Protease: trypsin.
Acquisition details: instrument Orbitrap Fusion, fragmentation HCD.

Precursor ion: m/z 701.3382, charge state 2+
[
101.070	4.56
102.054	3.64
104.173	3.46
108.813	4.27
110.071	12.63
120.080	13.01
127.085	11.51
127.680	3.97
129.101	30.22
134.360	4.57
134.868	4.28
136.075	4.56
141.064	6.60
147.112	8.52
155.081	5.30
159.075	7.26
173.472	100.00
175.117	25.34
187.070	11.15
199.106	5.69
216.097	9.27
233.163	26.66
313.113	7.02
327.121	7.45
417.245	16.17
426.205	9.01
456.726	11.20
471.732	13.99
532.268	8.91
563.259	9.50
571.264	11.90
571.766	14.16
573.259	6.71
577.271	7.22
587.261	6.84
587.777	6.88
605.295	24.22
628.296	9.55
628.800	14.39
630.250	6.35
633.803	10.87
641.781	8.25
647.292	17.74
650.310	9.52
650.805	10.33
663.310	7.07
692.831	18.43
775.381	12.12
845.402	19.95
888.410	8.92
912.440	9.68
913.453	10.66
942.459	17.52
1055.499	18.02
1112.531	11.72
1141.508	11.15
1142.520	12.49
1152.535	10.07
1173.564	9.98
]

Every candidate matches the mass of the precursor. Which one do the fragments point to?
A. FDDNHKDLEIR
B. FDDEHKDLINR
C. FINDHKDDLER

C

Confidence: 90%
Assignments:
* 102.054 = immonium E
* 110.071 = immonium H
* 120.080 = immonium F
* 175.117 = y(1)
* 233.163 = a(2)
* 417.245 = y(3)
* 456.726 = y(7) 2+
* 532.268 = y(4)
* 571.264 = y(9) 2+
* 571.766 = y(9) 2+ isotope
* 647.292 = y(5)
* 692.831 = p-NH3 2+
* 775.381 = y(6)
* 912.440 = y(7)
* 1141.508 = y(9)
* 1142.520 = y(9) isotope